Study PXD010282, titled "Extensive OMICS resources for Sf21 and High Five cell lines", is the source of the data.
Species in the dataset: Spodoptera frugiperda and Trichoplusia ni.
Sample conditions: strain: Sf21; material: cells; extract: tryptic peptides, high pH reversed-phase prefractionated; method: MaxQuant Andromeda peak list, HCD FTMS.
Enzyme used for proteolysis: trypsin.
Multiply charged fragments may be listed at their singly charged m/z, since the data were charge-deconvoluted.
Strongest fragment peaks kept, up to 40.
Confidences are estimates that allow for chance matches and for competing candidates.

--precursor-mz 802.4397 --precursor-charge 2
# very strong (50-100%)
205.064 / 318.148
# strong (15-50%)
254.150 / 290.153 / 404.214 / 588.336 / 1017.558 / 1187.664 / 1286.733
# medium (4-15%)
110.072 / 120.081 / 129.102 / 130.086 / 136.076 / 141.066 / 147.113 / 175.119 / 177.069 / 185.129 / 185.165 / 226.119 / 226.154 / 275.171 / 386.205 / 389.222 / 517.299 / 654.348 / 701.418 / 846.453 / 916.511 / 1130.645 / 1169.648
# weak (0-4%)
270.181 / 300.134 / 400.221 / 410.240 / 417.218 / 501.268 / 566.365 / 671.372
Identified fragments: {"y1": 147.113, "y3": 275.171, "y4": 404.214, "y5": 517.299, "y6": 588.336, "y7": 701.418, "y9": 916.511, "y10": 1017.558, "y11": 1130.645, "y12": 1187.664, "y13": 1286.733, "b2": 205.064, "b3": 318.148, "b4": 417.218, "y1-H2O": 129.102, "y1-NH3": 130.086, "y4-H2O": 386.205, "y12-H2O": 1169.648, "b2-CH4SO": 141.066, "b3-CH4SO": 254.150, "b3-H2O": 300.134, "b5-CH4SO": 410.240, "a2": 177.069, "a3": 290.153, "a4": 389.222, "int LA": 185.129, "int GLV": 270.181, "int NTLA": 400.221}
Call: M(+15.99)GLVGLTNTLAIEGAK (almost certain)
Mods: oxidation on M1 | Formula: C69H122N18O23S | Mass error: -0.2 ppm | Neutral mass: 1602.865 Da